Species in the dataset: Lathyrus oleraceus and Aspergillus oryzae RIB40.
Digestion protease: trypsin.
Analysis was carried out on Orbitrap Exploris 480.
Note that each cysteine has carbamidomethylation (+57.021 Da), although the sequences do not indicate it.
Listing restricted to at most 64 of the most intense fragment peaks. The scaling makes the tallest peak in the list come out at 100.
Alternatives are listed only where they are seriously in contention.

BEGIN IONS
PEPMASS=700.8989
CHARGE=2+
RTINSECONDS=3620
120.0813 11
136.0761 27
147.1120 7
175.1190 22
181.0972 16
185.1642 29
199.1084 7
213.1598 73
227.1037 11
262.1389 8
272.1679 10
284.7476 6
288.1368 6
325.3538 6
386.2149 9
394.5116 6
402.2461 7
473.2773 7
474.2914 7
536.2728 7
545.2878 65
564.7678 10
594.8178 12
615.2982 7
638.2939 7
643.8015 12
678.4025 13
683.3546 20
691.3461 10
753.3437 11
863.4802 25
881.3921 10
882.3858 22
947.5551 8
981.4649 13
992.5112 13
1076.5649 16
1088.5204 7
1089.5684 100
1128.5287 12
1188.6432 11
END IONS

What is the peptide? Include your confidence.
LVVPEGQYLLNR (prob. 0.99)

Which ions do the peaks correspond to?
136.08 imm Y; 175.12 y1; 185.16 a2; 199.11 internal-PE-CO; 213.16 b2; 227.10 internal-PE; 402.25 y3; 536.27 y9-H2O^2; 545.29 y9^2; 594.82 y10^2; 678.40 y5; 863.48 y7; 992.51 y8; 1089.57 y9; 1188.64 y10

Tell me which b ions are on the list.
b2.

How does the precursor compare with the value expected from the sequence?
Expected m/z 700.8985; deviation +0.6 ppm.